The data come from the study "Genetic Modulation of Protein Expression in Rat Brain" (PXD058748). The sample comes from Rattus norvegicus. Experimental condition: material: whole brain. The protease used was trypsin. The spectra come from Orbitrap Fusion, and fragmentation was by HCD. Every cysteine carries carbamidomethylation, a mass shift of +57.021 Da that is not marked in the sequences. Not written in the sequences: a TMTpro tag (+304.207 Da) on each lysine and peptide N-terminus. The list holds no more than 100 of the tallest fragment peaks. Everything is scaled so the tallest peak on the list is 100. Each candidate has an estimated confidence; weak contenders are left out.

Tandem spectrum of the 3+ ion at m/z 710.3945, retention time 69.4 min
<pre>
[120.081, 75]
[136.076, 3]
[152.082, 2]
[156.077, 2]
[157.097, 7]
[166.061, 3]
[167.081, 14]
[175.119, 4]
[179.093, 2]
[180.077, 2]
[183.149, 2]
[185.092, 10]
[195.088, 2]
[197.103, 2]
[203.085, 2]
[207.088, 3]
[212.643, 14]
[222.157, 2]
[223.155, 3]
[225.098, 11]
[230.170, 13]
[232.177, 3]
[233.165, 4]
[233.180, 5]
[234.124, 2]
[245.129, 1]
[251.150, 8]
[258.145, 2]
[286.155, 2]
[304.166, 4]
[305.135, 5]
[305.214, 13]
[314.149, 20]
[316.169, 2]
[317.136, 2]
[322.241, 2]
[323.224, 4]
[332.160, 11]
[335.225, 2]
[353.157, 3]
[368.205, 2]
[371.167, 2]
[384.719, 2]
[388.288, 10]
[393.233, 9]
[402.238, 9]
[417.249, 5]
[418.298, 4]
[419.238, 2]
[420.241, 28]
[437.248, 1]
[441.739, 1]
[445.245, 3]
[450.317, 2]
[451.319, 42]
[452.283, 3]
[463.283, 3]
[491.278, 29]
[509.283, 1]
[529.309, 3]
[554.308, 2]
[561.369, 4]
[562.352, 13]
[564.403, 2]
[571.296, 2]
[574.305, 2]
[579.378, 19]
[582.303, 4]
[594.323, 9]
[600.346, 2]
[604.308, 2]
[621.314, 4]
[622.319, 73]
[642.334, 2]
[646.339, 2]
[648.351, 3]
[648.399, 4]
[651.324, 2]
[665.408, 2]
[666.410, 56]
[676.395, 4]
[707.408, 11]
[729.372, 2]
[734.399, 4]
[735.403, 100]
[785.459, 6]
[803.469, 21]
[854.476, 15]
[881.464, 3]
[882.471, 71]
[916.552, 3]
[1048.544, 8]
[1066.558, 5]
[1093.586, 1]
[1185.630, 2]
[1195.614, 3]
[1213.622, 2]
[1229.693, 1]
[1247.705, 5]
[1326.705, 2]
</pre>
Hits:
#1 DAMLFPSFIHSQK - very high, 99%
Modified residues: only the fixed ones; Chemical formula: C86[13C]14H155N19[15N]4O25S; Monoisotopic mass: 2128.1636 Da; Error: -0.9 ppm; Bonds covered: 11 of 12; Protein: Catalase (Cat, P04762); Protein positions: 157-169; Order taken from the database: P6-S7
Peak labels: 120.08 = immonium F, 157.10 = internal-PS-CO, 167.08 = internal-PS-H2O, 185.09 = internal-PS, 197.10 = internal-HS-CO, 203.09 = internal-AM, 207.09 = internal-HS-H2O, 223.16 = internal-IH-CO, 225.10 = internal-HS, 245.13 = internal-FP, 251.15 = internal-IH, 305.21 = intact tag, 314.15 = internal-FPS-H2O, 316.17 = internal-AML, 332.16 = internal-FPS, 353.16 = internal-HSQ, 393.23 = y4-H2O 2+, 402.24 = y4 2+, 420.24 = b1, 445.25 = internal-LFPS, 451.32 = y1, 463.28 = a2, 491.28 = b2, 561.37 = y2-H2O, 562.35 = y2-NH3, 579.38 = y2, 582.30 = internal-PSFIH, 594.32 = a3, 604.31 = b3-H2O, 622.32 = b3, 648.40 = y3-H2O, 666.41 = y3, 707.41 = a4, 735.40 = b4, 785.46 = y4-H2O, 803.47 = y4, 854.48 = a5, 882.47 = b5, 916.55 = y5, 1048.54 = b7-H2O, 1066.56 = b7, 1185.63 = a8, 1195.61 = b8-H2O, 1213.62 = b8, 1229.69 = y8-H2O, 1247.71 = y8, 1326.71 = b9